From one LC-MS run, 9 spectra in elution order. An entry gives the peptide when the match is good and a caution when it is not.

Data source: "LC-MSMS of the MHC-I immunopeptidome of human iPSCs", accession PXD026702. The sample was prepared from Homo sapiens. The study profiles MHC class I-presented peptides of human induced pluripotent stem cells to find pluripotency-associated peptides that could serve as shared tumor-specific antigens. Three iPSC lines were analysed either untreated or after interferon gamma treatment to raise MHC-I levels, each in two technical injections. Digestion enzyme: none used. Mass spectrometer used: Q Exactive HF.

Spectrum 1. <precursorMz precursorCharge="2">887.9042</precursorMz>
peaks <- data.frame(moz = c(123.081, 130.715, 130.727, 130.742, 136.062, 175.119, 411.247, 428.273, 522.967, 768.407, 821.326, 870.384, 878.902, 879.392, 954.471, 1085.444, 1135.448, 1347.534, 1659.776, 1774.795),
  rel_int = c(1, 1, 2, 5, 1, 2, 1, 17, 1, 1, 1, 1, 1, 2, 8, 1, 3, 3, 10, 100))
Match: DFLGSGEDGEGAPDPRR
Estimated confidence: 0.90
PTMs: none; Formula: C73H111N23O29; Precursor error: +1.2 ppm
Peak identities: y1 at 175.119, y3 at 428.273, y7 at 768.407, y9 at 954.471, y16 at 1659.776, b8 at 821.326, b12 at 1135.448, b14 at 1347.534, y3-NH3 at 411.247, precursor-H2O 2+ at 878.902, precursor-NH3 2+ at 879.392, precursor at 1774.795

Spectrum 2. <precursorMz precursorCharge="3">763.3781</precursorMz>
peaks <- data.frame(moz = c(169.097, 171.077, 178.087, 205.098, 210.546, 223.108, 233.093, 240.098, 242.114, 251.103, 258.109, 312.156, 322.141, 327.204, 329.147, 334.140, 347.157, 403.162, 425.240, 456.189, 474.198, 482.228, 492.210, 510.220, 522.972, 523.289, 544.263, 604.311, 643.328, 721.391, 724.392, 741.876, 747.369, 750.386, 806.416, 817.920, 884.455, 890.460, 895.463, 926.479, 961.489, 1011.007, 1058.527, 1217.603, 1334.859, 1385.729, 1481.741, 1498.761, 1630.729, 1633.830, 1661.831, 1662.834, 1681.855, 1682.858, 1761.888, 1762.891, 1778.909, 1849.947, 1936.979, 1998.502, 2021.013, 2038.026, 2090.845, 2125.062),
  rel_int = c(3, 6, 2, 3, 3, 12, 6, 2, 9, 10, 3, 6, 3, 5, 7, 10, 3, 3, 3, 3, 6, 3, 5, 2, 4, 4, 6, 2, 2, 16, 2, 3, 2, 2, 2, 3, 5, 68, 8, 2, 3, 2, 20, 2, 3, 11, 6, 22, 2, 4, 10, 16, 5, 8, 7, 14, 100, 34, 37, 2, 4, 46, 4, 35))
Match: YSTSAPAISRGPSEYPTKNYV
Estimated confidence: 0.90
PTMs: none; Formula: C102H154N26O34; Precursor error: +0.2 ppm
Peak identities: y4 at 523.289, y6 at 721.391, y7 at 884.455, y15 at 1681.855, y16 at 1778.909, y17 at 1849.947, y18 at 1936.979, y19 at 2038.026, y20 at 2125.062, b2 at 251.103, b5 at 510.220, y16-NH3 at 1761.888, y19-NH3 at 2021.013, y19-NH3 2+ at 1011.007, b2-H2O at 233.093, b3-H2O at 334.140, b5-H2O at 492.210, a2 at 223.108, a5 at 482.228, int(AP) at 169.097, int(GPS) at 242.114, int(PTK) at 327.204, int(STSA) at 347.157, int(PTKNY) at 604.311, y15 13C at 1682.858, y16-NH3 13C at 1762.891

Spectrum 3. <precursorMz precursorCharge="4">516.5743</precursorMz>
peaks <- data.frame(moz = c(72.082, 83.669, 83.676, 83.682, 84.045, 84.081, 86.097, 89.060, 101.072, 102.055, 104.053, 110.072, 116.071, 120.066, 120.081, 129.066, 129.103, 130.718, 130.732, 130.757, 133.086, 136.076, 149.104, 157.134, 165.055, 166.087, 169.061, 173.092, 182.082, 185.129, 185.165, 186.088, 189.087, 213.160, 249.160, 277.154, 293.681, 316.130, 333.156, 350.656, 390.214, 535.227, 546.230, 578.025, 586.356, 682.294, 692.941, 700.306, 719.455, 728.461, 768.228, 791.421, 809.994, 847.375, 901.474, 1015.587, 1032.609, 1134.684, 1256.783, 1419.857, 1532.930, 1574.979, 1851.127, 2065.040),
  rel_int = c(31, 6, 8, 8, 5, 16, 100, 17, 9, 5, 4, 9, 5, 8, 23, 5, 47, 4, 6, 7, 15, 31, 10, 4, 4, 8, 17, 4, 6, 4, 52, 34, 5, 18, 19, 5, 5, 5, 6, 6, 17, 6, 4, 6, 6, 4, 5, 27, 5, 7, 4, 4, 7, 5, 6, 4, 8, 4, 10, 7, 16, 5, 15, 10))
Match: IVLYFKLRSKKTPAVKAT
Estimated confidence: 0.60
Peak identities: y1 at 120.066, y6 at 586.356, y6 2+ at 293.681, y16 at 1851.127, b2 at 213.160, b13 at 1574.979, y1-H2O at 102.055, y2-H2O at 173.092, a2 at 185.165, Imm-V at 72.082, Imm-K-NH3 at 84.081, Imm-L/I at 86.097, Imm-F at 120.081, Imm-Y at 136.076

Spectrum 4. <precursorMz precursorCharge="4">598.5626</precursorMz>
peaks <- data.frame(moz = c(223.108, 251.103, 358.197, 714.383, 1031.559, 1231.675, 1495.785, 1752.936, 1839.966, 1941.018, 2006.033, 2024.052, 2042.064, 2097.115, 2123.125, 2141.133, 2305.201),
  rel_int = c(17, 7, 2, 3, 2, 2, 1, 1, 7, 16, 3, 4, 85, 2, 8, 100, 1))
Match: SYVTTSTRTYSLGSALRPSTSR
Estimated confidence: 0.90
PTMs: none; Formula: C101H167N31O36; Precursor error: +1.0 ppm
Peak identities: y10 at 1031.559, y12 at 1231.675, y14 at 1495.785, y16 at 1752.936, y17 at 1839.966, y18 at 1941.018, y19 at 2042.064, y20 at 2141.133, y20 3+ at 714.383, b2 at 251.103, y19-H2O at 2024.052, y20-H2O at 2123.125, a2 at 223.108

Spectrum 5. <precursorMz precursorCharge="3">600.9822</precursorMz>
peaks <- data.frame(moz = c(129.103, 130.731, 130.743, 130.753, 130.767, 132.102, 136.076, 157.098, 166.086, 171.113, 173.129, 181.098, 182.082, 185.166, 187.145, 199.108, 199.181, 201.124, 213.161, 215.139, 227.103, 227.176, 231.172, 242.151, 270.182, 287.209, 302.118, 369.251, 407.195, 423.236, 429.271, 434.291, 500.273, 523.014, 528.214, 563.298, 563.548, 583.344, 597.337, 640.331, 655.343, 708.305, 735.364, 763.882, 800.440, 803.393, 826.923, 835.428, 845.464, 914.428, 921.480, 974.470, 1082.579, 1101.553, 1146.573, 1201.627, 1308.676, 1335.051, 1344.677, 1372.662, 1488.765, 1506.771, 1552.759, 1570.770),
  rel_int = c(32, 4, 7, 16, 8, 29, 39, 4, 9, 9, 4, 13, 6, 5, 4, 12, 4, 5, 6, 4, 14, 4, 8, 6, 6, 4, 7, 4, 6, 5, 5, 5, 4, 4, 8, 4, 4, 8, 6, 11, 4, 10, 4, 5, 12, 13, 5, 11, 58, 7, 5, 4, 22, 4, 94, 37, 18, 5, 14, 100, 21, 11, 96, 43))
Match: LGFKRGADPGM(ox)PEPTVL
Estimated confidence: 0.99
PTMs: oxidation on M11; Formula: C80H129N21O24S; Precursor error: +0.4 ppm
Peak identities: y1 at 132.102, y2 at 231.172, y4 at 429.271, b2 at 171.113, b8 at 845.464, b8 2+ at 423.236, b10 2+ at 500.273, b11 at 1146.573, b13 at 1372.662, b14 2+ at 735.364, b15 at 1570.770, b16 2+ at 835.428, y2-H2O at 213.161, b11-CH4SO at 1082.579, b13-CH4SO at 1308.676, b15-CH4SO at 1506.771, b15-H2O at 1552.759, a13 at 1344.677, int(TV-CO) at 173.129, int(PT-H2O) at 181.098, int(PT) at 199.108, int(TV) at 201.124, int(PE) at 227.103, int(PGM(ox)) at 302.118, int(PGM(ox)PE) at 528.214

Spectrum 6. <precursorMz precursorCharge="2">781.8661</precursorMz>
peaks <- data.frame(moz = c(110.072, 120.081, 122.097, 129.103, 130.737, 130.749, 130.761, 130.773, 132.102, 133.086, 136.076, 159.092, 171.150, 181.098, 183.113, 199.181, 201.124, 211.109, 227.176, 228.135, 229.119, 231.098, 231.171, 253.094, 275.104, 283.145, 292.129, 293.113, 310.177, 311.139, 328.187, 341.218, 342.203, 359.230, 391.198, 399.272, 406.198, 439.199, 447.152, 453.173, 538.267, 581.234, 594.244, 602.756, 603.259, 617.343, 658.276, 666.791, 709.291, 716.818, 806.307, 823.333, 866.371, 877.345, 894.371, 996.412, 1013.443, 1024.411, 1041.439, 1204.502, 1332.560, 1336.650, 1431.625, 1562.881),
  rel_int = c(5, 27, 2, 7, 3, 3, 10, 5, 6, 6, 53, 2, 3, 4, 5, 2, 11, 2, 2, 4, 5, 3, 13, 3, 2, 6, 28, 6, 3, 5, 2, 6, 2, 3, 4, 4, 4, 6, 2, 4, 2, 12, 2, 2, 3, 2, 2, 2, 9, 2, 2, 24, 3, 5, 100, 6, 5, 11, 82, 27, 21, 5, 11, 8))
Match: HDEAQQNAFYQVL
Estimated confidence: 0.99
PTMs: none; Formula: C69H99N19O23; Precursor error: +1.0 ppm
Peak identities: y1 at 132.102, y2 at 231.171, y3 at 359.230, b2 at 253.094, b4 at 453.173, b5 at 581.234, b6 at 709.291, b7 at 823.333, b8 at 894.371, b9 at 1041.439, b10 at 1204.502, b10 2+ at 602.756, b11 at 1332.560, b11 2+ at 666.791, b12 at 1431.625, y3-H2O at 341.218, y3-NH3 at 342.203, b7-NH3 at 806.307, b8-NH3 at 877.345, b9-NH3 at 1024.411, b10-NH3 2+ at 594.244, b11-NH3 2+ at 658.276, a8 at 866.371, a9 at 1013.443, int(QV) at 228.135, int(FY-CO) at 283.145, int(YQ) at 292.129, int(FY) at 311.139, int(YQV) at 391.198, int(FYQ) at 439.199, int(FYQV) at 538.267, Imm-H at 110.072, Imm-F at 120.081, Imm-Y at 136.076

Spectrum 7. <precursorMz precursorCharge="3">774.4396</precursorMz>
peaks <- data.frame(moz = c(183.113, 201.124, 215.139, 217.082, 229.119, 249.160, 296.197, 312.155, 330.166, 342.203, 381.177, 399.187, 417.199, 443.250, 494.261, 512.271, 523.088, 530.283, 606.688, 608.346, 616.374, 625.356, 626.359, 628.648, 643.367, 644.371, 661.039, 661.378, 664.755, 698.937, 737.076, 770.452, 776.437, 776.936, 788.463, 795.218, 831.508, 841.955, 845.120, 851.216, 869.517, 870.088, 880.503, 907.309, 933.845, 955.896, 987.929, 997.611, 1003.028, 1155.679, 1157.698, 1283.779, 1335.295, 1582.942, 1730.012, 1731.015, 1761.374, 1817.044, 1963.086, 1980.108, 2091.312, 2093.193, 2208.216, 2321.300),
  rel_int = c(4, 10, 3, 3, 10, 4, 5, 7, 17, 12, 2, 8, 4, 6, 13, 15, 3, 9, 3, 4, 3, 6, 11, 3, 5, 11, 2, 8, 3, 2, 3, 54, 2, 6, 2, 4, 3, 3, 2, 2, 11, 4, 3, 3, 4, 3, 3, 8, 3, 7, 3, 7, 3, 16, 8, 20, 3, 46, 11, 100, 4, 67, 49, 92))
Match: LDIYSFWLKSAKVPERKLQ
Estimated confidence: 0.99
PTMs: none; Formula: C110H173N27O28; Precursor error: +1.1 ppm
Peak identities: y6 at 770.452, y7 at 869.517, y8 at 997.611, y10 at 1155.679, y11 at 1283.779, y12 2+ at 698.937, y13 at 1582.942, y14 at 1730.012, y15 at 1817.044, y16 at 1980.108, y17 at 2093.193, y18 at 2208.216, b2 at 229.119, b3 at 342.203, b13 2+ at 776.437, y16-NH3 at 1963.086, a2 at 201.124, precursor at 2321.300

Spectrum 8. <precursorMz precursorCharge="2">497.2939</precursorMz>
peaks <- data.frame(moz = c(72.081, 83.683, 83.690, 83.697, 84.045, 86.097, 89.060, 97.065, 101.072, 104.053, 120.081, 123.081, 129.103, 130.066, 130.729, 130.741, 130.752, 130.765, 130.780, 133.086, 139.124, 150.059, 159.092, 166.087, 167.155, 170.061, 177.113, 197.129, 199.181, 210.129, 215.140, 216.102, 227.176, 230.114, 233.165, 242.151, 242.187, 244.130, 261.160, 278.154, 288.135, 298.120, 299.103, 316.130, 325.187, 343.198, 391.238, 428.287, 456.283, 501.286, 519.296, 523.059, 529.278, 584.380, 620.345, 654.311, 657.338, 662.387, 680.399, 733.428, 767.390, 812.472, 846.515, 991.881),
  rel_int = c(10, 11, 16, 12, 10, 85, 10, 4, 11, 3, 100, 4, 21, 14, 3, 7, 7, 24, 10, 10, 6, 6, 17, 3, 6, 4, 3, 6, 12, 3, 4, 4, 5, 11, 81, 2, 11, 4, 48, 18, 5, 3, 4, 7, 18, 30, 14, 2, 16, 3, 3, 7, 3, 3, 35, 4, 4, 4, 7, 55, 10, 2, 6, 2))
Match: FLITQLKM
Estimated confidence: 0.99
PTMs: none; Formula: C47H80N10O11S; Precursor error: +0.4 ppm
Peak identities: y1 at 150.059, y2 at 278.154, y3 at 391.238, y4 at 519.296, y5 at 620.345, y6 at 733.428, y7 at 846.515, b2 at 261.160, y4-H2O at 501.286, a2 at 233.165, int(IT-H2O) at 197.129, int(LI-CO) at 199.181, int(IT) at 215.140, int(LI) at 227.176, int(TQ) at 230.114, int(QL) at 242.151, int(LK) at 242.187, int(ITQ-H2O) at 325.187, int(ITQ) at 343.198, int(LITQ) at 456.283, Imm-Q-NH3 at 84.045, Imm-L/I at 86.097, Imm-Q at 101.072, Imm-M at 104.053, Imm-F at 120.081

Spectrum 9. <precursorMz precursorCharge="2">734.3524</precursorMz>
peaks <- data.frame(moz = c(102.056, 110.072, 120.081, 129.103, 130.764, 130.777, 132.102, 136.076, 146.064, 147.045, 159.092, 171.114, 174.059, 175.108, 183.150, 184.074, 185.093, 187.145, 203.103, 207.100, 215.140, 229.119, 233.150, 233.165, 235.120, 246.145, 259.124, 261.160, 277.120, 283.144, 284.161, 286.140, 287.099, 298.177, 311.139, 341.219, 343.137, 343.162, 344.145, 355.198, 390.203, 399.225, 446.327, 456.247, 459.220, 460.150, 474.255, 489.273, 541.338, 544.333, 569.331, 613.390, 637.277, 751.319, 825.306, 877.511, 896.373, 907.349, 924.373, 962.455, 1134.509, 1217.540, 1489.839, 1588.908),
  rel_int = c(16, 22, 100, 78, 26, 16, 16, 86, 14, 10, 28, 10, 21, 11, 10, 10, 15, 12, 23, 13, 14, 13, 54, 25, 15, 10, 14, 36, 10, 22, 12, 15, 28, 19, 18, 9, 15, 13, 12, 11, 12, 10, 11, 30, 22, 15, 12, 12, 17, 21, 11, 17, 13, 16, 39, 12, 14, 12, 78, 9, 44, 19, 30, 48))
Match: (ac)-MNGDMPHVPITTL
Estimated confidence: 0.99
PTMs: acetylation on the N-terminus; Formula: C63H102N16O20S2; Precursor error: +0.3 ppm
Peak identities: y1 at 132.102, y2 at 233.150, y5 at 544.333, y8 at 877.511, b1 at 174.059, b4 at 460.150, b7 at 825.306, b8 at 924.373, b10 at 1134.509, y2-H2O at 215.140, b8-NH3 at 907.349, b11-H2O at 1217.540, a1 at 146.064, a8 at 896.373, int(NGD) at 287.099, Imm-H at 110.072